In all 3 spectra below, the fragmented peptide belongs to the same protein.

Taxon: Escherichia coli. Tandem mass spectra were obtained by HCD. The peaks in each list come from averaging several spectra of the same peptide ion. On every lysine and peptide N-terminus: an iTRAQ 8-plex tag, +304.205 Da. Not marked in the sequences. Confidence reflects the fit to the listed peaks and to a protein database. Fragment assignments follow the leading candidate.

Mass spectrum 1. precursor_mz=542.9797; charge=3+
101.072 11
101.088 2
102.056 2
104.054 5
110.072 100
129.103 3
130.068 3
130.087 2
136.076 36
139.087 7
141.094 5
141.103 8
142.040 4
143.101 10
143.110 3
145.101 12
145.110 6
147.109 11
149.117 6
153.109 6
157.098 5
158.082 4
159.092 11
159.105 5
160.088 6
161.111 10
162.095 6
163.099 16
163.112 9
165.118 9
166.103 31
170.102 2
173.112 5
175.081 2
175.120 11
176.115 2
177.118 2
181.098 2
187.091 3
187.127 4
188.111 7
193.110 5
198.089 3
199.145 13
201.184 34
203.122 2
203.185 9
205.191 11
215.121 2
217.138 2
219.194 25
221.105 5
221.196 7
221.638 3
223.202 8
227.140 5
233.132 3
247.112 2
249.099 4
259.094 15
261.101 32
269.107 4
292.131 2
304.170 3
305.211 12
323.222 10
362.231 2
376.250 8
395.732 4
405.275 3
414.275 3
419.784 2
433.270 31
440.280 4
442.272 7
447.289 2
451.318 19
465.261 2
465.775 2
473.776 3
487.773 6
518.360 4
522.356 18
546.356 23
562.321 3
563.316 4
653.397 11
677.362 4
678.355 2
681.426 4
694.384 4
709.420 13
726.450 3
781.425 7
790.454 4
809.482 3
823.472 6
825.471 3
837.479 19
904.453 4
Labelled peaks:
y1 +K 451.318
y2 +A 522.356
y3 +M 653.397
y4 +H 790.454
y4²⁺ 395.732
b1 +Q 433.270
b2 +L 546.356
b3 +Y 709.420
b4 +Q 837.479
b5²⁺ +H 487.773
a1 405.275
a2 518.360
a3 681.426
a4 809.482
imm. Q 101.072
imm. M 104.054
imm. H 110.072
imm. Y 136.076
intact tag 305.211
Proposed sequence: QLYQHMAK
Reliability: 99%
Other contenders: none in contention

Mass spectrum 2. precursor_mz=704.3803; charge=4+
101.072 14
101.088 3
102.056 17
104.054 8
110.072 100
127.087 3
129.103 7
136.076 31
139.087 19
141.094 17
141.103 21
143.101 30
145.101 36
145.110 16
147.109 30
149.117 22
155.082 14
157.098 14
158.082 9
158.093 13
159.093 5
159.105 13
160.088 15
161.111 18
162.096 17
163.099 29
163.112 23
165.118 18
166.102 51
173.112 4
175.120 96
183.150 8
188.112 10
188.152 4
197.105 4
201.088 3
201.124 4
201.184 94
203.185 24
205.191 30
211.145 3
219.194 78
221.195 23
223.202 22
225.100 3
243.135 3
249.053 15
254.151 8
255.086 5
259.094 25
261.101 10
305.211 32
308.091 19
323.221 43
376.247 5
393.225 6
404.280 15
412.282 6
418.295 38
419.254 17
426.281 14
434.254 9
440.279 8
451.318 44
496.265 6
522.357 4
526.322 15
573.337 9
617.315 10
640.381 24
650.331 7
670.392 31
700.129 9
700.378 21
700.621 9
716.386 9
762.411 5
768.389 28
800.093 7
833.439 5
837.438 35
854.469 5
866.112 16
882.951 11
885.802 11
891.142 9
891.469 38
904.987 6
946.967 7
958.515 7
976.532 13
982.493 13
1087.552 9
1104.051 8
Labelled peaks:
y1 +R 175.120
y3 +FA 393.225
y5 +SH 617.315
y6 +V 716.386
y8 +EL 958.515
y9 +E 1087.552
y12²⁺ +EYR 768.389
y15²⁺ +ELD 946.967
y16²⁺ +A 982.493
b1 +N 419.254
b2²⁺ +K 426.281
b4²⁺ +AE 526.322
b6²⁺ +LD 640.381
b12³⁺ 700.378
b14³⁺ +VS 762.411
y1-NH3 158.093
precursor-NH3⁴⁺ 700.129
imm. E 102.056
imm. H 110.072
imm. Y 136.076
intact tag 305.211
Proposed sequence: NKAELDEYREELVSHFAR
Reliability: 99%
Other contenders: none in contention

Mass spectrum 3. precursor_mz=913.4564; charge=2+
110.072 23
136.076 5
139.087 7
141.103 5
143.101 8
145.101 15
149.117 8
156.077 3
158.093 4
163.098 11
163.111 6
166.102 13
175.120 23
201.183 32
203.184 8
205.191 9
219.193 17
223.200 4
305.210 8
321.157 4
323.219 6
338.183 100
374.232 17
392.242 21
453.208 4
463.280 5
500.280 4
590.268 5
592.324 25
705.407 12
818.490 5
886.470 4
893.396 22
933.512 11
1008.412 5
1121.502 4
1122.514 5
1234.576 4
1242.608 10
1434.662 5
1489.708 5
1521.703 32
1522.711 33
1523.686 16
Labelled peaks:
y1 +R 175.120
y2 +Y 338.183
y3 +D 453.208
y4 +H 590.268
y7 +TMA 893.396
y8 +D 1008.412
y9 +L 1121.502
y10 +L 1234.576
y12 +AE 1434.662
b1 +S 392.242
b2 +A 463.280
b3 +E 592.324
b4 +L 705.407
b5 +L 818.490
b6 +D 933.512
y1-NH3 158.093
y2-NH3 321.157
imm. H 110.072
imm. Y 136.076
intact tag 305.210
y9 M+1 1122.514
Proposed sequence: SAELLDTMAHDYR
Reliability: 99%
Other contenders: none in contention

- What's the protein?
  Z-ring associated protein G (zapG, P0ADW3).

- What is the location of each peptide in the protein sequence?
  NKAELDEYREELVSHFAR (41-58), SAELLDTMAHDYR (59-71), QLYQHMAK (72-79).

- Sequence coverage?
  The covered part amounts to 39 of 132 residues (30%).